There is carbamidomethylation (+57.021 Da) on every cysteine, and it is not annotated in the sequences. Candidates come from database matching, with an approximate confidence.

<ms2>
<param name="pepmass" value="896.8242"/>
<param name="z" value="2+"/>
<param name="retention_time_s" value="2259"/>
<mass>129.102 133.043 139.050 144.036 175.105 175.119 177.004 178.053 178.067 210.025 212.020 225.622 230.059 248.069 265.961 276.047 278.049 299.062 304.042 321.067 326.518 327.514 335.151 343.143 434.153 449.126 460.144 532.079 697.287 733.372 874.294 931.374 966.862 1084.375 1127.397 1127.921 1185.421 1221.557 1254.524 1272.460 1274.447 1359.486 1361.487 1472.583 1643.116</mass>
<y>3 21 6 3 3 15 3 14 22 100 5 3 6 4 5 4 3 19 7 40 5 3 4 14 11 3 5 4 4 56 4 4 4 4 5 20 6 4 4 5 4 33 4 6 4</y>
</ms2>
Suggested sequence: CCISSCCRPSCCVS (confidence 90%)
Modified residues: only the fixed ones
Formula: C64H109N23O25S6
Mass error: +2.7 ppm
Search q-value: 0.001
Observed mass: 1791.634 Da
Stretches of unproven order: C6-R8, P9-S14
Fragment ions:
1185.421: y9
1272.460: y10
1359.486: y11
321.067: b2
434.153: b3
1084.375: b8
133.043: a1

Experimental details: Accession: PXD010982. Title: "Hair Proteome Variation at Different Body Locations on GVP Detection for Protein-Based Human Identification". The sample was sourced from Homo sapiens. Sample details: material: hair. Proteolysis: trypsin. Spectra were acquired by HCD fragmentation; the instrument was Q Exactive.